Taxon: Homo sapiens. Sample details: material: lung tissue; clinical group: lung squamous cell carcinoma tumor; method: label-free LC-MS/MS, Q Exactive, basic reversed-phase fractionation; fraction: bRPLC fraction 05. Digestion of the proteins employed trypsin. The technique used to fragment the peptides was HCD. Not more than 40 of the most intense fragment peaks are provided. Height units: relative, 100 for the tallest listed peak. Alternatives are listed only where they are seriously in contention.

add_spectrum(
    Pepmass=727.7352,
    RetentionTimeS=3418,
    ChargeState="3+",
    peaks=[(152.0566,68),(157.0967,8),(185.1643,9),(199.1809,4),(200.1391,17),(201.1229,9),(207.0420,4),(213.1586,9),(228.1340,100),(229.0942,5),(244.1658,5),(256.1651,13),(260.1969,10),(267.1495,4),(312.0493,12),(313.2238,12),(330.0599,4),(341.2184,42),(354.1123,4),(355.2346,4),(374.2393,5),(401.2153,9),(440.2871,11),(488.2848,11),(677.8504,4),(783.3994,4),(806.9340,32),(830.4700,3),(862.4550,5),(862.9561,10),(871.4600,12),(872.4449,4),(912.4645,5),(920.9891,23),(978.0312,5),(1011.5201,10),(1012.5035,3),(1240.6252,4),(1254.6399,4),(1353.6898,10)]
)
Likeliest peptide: [Carbamyl]-ALIVEPSRELAEQTLNNIK (90%)
Mods: carbamylation on the N-terminus; Formula: C94H161N27O32; Theoretical neutral mass: 2180.1801 Da; Intensity explained: 62%; Bonds covered: 8 of 18; Source protein: ATP-dependent RNA helicase DDX1 (DDX1, Q92499); Position in protein: 289-307; Measured neutral mass: 2180.184 Da; Order not fixed by the main ion series: A1-L2, P6-E12, Q13-L15, I18-K19
Fragment matches:
m/z 185.1643: int(IV-CO)
m/z 200.1391: a2
m/z 213.1586: int(IV)
m/z 228.1340: b2
m/z 229.0942: int(NN)
m/z 260.1969: y2
m/z 313.2238: a3
m/z 341.2184: b3
m/z 374.2393: y3
m/z 440.2871: b4
m/z 488.2848: y4
m/z 806.9340: y14^2
m/z 830.4700: y7
m/z 862.4550: y15-H2O^2
m/z 862.9561: y15-H2O^2 iso1
m/z 871.4600: y15^2
m/z 920.9891: y16^2